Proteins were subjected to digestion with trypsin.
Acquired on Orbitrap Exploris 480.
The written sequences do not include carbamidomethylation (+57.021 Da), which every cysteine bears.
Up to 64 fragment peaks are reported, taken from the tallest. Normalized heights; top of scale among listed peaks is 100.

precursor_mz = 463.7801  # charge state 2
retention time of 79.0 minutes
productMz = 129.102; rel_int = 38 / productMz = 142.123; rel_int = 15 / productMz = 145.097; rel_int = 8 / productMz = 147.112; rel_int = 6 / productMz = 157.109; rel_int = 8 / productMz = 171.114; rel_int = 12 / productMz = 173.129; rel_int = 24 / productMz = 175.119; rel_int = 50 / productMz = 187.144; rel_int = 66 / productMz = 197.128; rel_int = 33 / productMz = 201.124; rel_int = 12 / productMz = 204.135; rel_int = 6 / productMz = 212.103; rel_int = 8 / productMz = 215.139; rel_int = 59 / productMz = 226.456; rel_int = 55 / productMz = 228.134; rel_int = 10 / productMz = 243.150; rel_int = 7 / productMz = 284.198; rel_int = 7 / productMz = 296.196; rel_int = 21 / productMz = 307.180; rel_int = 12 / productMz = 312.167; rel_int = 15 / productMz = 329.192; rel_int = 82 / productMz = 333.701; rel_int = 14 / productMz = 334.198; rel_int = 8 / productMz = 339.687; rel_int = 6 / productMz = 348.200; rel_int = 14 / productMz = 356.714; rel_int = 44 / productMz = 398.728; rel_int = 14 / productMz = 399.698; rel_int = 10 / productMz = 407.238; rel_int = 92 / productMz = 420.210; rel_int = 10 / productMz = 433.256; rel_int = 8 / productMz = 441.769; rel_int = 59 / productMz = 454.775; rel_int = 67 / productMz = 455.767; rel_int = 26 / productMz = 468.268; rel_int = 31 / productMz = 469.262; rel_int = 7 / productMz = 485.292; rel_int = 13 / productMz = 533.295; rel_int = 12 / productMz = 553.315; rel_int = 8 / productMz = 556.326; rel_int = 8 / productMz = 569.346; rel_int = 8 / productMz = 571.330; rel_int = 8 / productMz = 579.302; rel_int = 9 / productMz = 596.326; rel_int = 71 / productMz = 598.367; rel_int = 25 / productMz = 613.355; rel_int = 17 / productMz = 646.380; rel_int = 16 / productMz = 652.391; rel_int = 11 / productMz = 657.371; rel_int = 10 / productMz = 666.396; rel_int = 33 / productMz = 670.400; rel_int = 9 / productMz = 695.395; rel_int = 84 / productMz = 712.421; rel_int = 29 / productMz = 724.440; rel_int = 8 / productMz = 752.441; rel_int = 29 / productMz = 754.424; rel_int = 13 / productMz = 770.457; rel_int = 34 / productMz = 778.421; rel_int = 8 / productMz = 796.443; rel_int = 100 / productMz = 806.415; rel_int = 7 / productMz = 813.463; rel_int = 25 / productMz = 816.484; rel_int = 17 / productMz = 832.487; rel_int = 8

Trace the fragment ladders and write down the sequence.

The precursor, m/z 463.7801 with charge state 2+, has neutral mass 925.546 Da.

y-ion ladder, read starting at the C-terminus, from H2O plus a proton (19.018):
y1 175.119: +156.101 = R
y3 329.192: +154.073 = a gap that could be G + P
y4 485.292: +156.100 = R
y5 613.355: +128.063 = Q
y6 712.421: +99.066 = V
y7 813.463: +101.042 = T
Gap from the last y ion to MH+: 113.09 = L/I

b ladder, read from the N-terminal end, beginning with a proton (1.007):
b2 215.139: +214.132 = a gap that could be L/I + T
b ion 598.367: +383.228 = a gap, left open
b ion 752.441: +154.074 = a gap that could be G + P
What is left from the last b ion to MH+ less water: 156.10 = R

From these steps alone: LTVQR<154.074>R. Read L as L or I.

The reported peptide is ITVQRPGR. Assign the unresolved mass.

Gap 154.074 -> PG (154.074)
The whole peptide comes to 925.546 Da, against 925.546 measured.

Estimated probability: 0.99
Explained peaks:
796.443 → y7-NH3
407.238 → y7++
695.395 → y6-NH3
329.192 → y3
596.326 → y5-NH3
454.775 → precursor-H2O++
187.144 → a2
215.139 → b2
175.119 → y1
356.714 → y6++
197.128 → b2-H2O
468.268 → y4-NH3
752.441 → b7
712.421 → y6
813.463 → y7
598.367 → b5
173.129 → TV-CO internal
296.196 → b3-H2O
613.355 → y5
312.167 → y3-NH3
398.728 → y7-NH3++
348.200 → y6-NH3++
485.292 → y4
307.180 → y5++
201.124 → TV internal
228.134 → VQ internal
157.109 → y1-H2O
243.150 → y4++